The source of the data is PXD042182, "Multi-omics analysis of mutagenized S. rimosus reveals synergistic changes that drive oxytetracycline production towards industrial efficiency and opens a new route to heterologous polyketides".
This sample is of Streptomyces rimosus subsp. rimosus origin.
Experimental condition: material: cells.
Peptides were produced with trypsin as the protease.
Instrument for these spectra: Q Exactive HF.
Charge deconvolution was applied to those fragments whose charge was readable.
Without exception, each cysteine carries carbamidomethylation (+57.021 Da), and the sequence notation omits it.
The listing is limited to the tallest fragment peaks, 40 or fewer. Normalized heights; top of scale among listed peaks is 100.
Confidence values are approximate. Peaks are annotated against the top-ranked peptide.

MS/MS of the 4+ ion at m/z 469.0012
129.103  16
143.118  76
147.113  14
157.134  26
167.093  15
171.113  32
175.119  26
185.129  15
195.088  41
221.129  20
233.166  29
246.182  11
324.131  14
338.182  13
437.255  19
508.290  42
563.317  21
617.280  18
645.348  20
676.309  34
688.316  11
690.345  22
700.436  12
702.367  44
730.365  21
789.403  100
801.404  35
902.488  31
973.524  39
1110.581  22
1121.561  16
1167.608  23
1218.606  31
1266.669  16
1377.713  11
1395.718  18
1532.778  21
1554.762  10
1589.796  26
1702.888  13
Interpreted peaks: 175.119 = y(1), 338.182 = y(2), 437.255 = y(3), 508.290 = y(4), 645.348 = y(5), 702.367 = y(6), 789.403 = y(7), 902.488 = y(8), 973.524 = y(9), 1110.581 = y(10), 1167.608 = y(11), 1266.669 = y(12), 1395.718 = y(13), 1532.778 = y(14), 1589.796 = y(15), 1702.888 = y(16), 171.113 = b(2), 1377.713 = y(13)-H2O, 143.118 = a(2), 157.134 = AL-CO internal, 167.093 = GH-CO internal, 185.129 = AL internal, 195.088 = GH internal, 324.131 = GHE internal
Putative peptide: AVIGHEVGHALSGHAVYR (confident, 99%)
Formula: C83H129N27O23 | Share of listed intensity explained: 69% | Bonds covered: 16 of 17 | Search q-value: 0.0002 | Source protein: Peptidase M48 domain-containing protein (SRIMR7_27210, A0ABY3Z8P2) | Protein positions: 136-153 | Measured neutral mass: 1871.976 Da